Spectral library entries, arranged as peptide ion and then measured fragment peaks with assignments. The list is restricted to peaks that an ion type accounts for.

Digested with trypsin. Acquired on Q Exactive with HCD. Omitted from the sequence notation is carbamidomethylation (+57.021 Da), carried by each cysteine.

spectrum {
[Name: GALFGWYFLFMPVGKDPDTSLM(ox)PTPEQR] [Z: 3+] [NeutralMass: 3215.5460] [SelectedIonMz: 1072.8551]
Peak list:
242.149[40] b3
254.149[7] int(PVG)
301.150[7] int(GKD)
303.177[24] y2
318.181[6] int(LFG)
361.222[7] a4
382.244[15] int(PVGK)
389.218[6] b4
391.176[10] int(FGW)
407.171[11] int(GWY)
408.228[11] int(FLF)
424.223[9] int(YFL)
497.272[23] int(PVGKD)
512.244[8] y4-NH3
529.272[37] y4
554.240[8] int(FGWY)
604.323[11] a6
632.320[8] b6
709.356[9] y6-H2O
727.372[100] y6
795.380[7] b7
810.407[18] y7-CH4SO
844.398[7] y15++
844.903[8] y15++ M+1
874.407[17] y7
923.493[7] y8-CH4SO
1007.985[7] y18++
1010.522[11] y9-CH4SO
1049.511[11] y19-CH4SO++
1074.524[8] y9
1081.509[7] y19++
1082.017[12] y19++ M+1
1111.572[15] y10-CH4SO
1157.550[7] y10-H2O
1175.572[13] y10
1179.595[6] y21-CH4SO++
1180.094[12] y21-CH4SO++ M+1
1211.594[6] y21++
1212.094[14] y21++ M+1
1323.653[41] y12-CH4SO
1387.651[38] y12
1388.653[40] y12 M+1
1438.679[9] y13-CH4SO
1439.686[11] y13-CH4SO M+1
1502.673[10] y13
1503.676[12] y13 M+1
1623.795[6] y15-CH4SO
1624.798[9] y15-CH4SO M+1
1819.919[21] y17-CH4SO
1883.913[11] y17
1884.915[20] y17 M+1
}
Probability correct: 0.99

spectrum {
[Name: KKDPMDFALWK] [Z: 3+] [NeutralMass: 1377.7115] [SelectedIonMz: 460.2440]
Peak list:
104.053[32] immonium M
120.081[100] immonium F
129.102[43] b2++
130.086[28] y1-NH3
147.113[36] y1
159.091[84] immonium W
240.170[6] b2-NH3
257.196[8] b2
315.181[7] y2-H2O
316.165[12] y2-NH3
332.196[6] int(FAL)
333.191[85] y2
334.139[31] int(DFA)
344.126[10] int(DPM)
349.661[6] b6-NH3++
354.213[5] b3-H2O
355.196[11] b3-NH3
358.175[8] b6++
371.206[4] int(ALW)
372.223[14] b3
446.275[26] y3
447.224[9] int(DFAL)
469.275[5] b4
517.312[41] y4
664.380[16] y5
715.340[7] b6
779.407[25] y6
}
Probability correct: 0.99

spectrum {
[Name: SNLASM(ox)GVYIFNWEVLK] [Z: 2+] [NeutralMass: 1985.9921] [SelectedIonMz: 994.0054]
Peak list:
147.113[15] y1
157.133[4] int(LA-CO)
159.091[12] immonium W
174.087[5] a2
185.055[8] b2-NH3
185.128[8] int(LA)
185.165[5] int(VL-CO)
201.123[8] int(EV-CO)
202.082[100] b2
205.064[4] int(M(ox)G)
213.160[4] int(VL)
228.134[8] int(NL)
229.118[6] int(EV)
235.074[10] int(SM(ox))
249.160[4] int(YI-CO)
260.196[17] y2
262.118[5] int(FN)
277.154[5] int(YI)
287.171[9] a3
292.096[5] int(SM(ox)G)
297.155[5] b3-H2O
298.140[7] b3-NH3
299.171[4] int(NLA)
301.128[6] int(NW)
304.133[8] int(M(ox)GV)
315.166[63] b3
316.129[9] int(WE)
359.265[10] y3
363.133[4] int(ASM(ox)G)
369.176[7] b4-NH3
375.201[5] int(IFN)
386.203[11] b4
391.164[6] int(SM(ox)GV)
415.196[5] int(WEV)
424.220[5] int(YIF)
430.172[8] int(NWE)
456.208[5] b5-NH3
488.308[14] y4
529.239[5] int(NWEV)
538.265[5] int(YIFN)
577.239[6] int(FNWE)
659.281[4] b7-H2O
674.387[12] y5
788.430[14] y6
935.502[24] y7
1048.587[14] y8
1211.645[34] y9
1212.647[38] y9 M+1
1310.712[4] y10
1311.709[6] y10 M+1
1367.737[18] y11
1368.739[22] y11 M+1
1450.764[6] y12-CH4SO
1451.770[6] y12-CH4SO M+1
1537.811[8] y13-CH4SO
1538.809[12] y13-CH4SO M+1
1601.808[7] y13
1602.809[10] y13 M+1
}
Probability correct: 0.99